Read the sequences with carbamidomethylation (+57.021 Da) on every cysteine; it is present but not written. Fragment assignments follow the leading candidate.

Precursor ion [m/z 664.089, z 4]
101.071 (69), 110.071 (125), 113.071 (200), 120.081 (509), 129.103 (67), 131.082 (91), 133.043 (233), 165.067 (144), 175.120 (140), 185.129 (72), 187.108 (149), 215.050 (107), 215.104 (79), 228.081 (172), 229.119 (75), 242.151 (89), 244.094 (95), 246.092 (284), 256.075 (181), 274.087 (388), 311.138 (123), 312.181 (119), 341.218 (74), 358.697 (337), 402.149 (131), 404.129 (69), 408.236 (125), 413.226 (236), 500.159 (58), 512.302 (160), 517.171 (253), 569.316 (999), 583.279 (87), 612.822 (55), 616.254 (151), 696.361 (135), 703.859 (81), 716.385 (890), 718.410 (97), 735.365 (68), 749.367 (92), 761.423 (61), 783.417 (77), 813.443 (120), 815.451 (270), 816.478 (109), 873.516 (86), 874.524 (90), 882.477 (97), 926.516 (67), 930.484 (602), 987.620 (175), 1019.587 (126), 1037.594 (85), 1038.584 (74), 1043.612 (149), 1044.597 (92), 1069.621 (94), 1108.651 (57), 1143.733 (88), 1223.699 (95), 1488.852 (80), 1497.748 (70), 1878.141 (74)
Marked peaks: 175.120 y(1) +R; 312.181 y(2) +H; 413.226 y(3) +T; 512.302 y(4) +V; 569.316 y(5) +G; 716.385 y(6) +F; 358.697 y(6)²⁺; 815.451 y(7) +V; 408.236 y(7)²⁺; 930.484 y(8) +D; 926.516 y(16)²⁺; 274.087 b(2) +[Acetyl]-AC; 402.149 b(3) +Q; 517.171 b(4) +D; 583.279 b(10)²⁺; 256.075 b(2)-H2O; 246.092 a(2); 187.108 internal VS; 215.104 internal DV; 229.119 internal ID; 244.094 internal QD; 101.071 Q immonium; 110.071 H immonium; 120.081 F immonium; 133.043 C(cam) immonium
Peptide matches:
1. [Acetyl]-ACQDVSVIIHTACIIDVFGVTHR - 0.99
Modified residues: acetylation on the N-terminus
Calculated monoisotopic mass: 2652.3152 Da
Source protein: 3 beta-hydroxysteroid dehydrogenase/Delta 5-->4-isomerase type 1 (HSD3B1, P14060)
Taxon: Homo sapiens
Order not shown by the fragments: A1-C2, V5-V7, I8-H10, T11-I15

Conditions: Taxonomy: Homo sapiens. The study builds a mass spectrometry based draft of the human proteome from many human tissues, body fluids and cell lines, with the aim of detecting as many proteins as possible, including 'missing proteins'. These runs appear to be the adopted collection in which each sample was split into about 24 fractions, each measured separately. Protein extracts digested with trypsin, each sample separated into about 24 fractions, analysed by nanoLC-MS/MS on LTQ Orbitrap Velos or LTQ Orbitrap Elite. The proteins had been digested by trypsin. Fragmentation used: HCD.